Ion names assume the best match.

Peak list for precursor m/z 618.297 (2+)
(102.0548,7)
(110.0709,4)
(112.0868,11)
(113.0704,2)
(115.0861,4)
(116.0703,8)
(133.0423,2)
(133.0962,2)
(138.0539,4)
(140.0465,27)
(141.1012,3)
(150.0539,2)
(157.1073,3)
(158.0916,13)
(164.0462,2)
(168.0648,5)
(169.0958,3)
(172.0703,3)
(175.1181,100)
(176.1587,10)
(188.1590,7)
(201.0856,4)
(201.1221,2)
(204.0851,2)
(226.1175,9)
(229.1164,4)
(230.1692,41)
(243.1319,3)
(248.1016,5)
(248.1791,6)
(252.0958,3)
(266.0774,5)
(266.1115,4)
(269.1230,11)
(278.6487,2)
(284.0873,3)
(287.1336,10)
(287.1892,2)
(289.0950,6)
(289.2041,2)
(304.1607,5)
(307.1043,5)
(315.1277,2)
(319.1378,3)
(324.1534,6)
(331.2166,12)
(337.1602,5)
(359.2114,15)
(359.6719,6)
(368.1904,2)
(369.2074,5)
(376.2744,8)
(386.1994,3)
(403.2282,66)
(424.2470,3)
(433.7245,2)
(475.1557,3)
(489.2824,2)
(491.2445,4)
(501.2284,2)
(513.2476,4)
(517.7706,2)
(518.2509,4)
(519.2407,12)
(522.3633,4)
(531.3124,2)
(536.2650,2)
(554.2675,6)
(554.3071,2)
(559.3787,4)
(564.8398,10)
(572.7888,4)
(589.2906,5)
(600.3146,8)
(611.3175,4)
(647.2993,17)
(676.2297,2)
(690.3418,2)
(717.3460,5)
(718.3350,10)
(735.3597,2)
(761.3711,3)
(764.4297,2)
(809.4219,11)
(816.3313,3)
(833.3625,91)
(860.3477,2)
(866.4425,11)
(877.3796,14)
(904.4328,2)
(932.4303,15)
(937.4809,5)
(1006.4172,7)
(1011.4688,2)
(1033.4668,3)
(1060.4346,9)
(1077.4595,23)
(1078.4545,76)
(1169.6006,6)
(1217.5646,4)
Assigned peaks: y1 (175.1181); y2 (304.1607); y3 (403.2282); y4 (518.2509); y5 (589.2906); y6 (717.3460); y7 (877.3796); b1 (359.2114); b2 (519.2407); b3 (647.2993); b4 (718.3350); b5 (833.3625); b6 (932.4303); y1-H2O (157.1073); y1-NH3 (158.0916); y2-NH3 (287.1336); y3-NH3 (386.1994); y7-NH3 (860.3477); b2-H2O (501.2284); b5-NH3 (816.3313); a1 (331.2166); a2 (491.2445); a4 (690.3418); a6 (904.4328); int(VE-CO) (201.1221); int(VE) (229.1164); int(C[Carbamidomethyl]Q) (289.0950); int(QAD) (315.1277); int(C[Carbamidomethyl]QAD) (475.1557); Imm-E (102.0548); Imm-R-NH3 (112.0868); Imm-C(cam) (133.0423); intact tag (230.1692)
Best hit: [TMT6plex]-EC[Carbamidomethyl]QADVER (confident, 99%)
Formula: C46[13C]4H83N14[15N]O19S; Calculated mass: 1234.5815 Da; Share of listed intensity explained: 55%; Bonds covered: 7 of 7; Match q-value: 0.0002; Source protein: Golgi apparatus protein 1 (NEMVEDRAFT_v1g81294, A7RHA9); Location: 132-139; Taxon: Nematostella vectensis; Measured neutral mass: 1234.579 Da

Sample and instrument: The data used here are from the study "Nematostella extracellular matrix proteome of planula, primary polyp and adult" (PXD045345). This sample is of Nematostella vectensis origin. Recorded for this sample: material: decellularized mesoglea (extracellular matrix). The proteins were cleaved with trypsin. The instrument was Q Exactive.